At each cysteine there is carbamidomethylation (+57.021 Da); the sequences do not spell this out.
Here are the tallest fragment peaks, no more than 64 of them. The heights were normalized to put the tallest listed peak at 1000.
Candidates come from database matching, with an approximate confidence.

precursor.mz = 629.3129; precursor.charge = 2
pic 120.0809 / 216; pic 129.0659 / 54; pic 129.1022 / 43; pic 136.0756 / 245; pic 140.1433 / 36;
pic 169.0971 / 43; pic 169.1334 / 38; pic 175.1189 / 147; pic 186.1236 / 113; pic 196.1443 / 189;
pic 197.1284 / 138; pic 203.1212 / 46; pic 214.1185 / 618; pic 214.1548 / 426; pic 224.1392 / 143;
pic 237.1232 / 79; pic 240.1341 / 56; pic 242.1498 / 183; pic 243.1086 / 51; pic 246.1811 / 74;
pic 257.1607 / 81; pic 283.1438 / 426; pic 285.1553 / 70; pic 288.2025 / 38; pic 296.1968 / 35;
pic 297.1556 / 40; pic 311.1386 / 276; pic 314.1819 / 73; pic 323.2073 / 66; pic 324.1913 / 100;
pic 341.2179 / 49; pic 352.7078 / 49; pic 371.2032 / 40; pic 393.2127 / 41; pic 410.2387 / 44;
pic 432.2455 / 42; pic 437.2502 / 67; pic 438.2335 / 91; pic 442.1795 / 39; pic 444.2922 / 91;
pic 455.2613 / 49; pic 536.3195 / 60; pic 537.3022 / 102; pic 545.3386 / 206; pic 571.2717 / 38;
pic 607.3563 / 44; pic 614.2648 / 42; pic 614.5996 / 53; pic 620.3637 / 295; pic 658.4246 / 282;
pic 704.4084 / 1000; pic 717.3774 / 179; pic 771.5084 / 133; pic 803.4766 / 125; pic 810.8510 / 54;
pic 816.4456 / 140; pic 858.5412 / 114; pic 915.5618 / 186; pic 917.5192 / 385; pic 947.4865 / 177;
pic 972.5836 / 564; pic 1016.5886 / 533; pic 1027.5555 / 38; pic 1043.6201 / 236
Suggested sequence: FYMVGDIADVK, strong, 90%
Modified residues: none
Elemental formula: C58H88N12O17S
Precursor mass error: +0.1 ppm
Share of listed intensity explained: 19%
Bonds covered: 5 of 10
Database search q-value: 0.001
Protein match: ATP synthase subunit beta (A0A0F7ST58)
Position in protein: 517-527
Measured neutral mass: 1256.611 Da
Residues the ladder does not order: F1-Y2, G5-I7, A8-D9, V10-K11
Peaks accounted for: 120.0809 (Imm-F) | 129.1022 (y1-H2O) | 136.0756 (Imm-Y) | 246.1811 (y2) | 283.1438 (a2) | 311.1386 (b2) | 432.2455 (y4) | 442.1795 (b3) | 717.3774 (y7) | 816.4456 (y8) | 947.4865 (y9)

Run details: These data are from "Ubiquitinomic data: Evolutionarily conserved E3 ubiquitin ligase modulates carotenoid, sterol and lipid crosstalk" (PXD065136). Material from Phaffia rhodozyma was analysed. The sample: strain: CBS 6938; genotype: wild type; material: cells; time: 12 h culture; extract: K-ε-GG ubiquitin remnant peptide enrichment. Digestion protease: trypsin. Mass spectrometer: Q Exactive HF-X. Fragmentation method: HCD.